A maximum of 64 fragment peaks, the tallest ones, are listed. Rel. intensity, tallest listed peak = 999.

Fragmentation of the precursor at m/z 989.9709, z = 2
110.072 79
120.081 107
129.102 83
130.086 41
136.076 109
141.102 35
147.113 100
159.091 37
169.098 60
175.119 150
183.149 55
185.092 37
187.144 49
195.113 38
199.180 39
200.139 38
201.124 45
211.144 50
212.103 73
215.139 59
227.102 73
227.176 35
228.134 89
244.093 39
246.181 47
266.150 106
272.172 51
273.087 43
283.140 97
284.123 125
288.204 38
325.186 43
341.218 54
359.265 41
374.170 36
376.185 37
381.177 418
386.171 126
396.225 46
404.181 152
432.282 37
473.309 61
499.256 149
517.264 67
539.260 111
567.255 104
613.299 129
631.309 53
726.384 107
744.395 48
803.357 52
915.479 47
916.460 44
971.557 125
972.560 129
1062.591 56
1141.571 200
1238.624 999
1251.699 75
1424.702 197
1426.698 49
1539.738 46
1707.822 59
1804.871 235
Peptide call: SSPPADWPPEAYYLVMR - 99%
Chemical formula: C92H131N21O26S | Monoisotopic mass: 1977.9295 Da | Matched intensity: 46% | Observed mass: 1977.927 Da | Stretches of unproven order: P4-A5, P9-E10, A11-M16
Matched peaks: 136.076 -> immonium Y, 159.091 -> immonium W, 175.119 -> y1, 266.150 -> internal PPA, 284.123 -> internal PAD, 381.177 -> internal PPAD, 567.255 -> internal PPADW, 915.479 -> y7, 1141.571 -> y9, 1238.624 -> y10, 1424.702 -> y11, 1539.738 -> y12, 1707.822 -> y14, 1804.871 -> y15

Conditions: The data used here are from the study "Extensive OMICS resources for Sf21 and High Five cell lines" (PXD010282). The study's record names Spodoptera frugiperda and Trichoplusia ni. Sample conditions: strain: Sf21; material: cells; extract: tryptic peptides, high pH reversed-phase prefractionated; method: MaxQuant Andromeda peak list, HCD FTMS. Digested with trypsin. Multiply charged fragments may be listed at their singly charged m/z, since the data were charge-deconvoluted.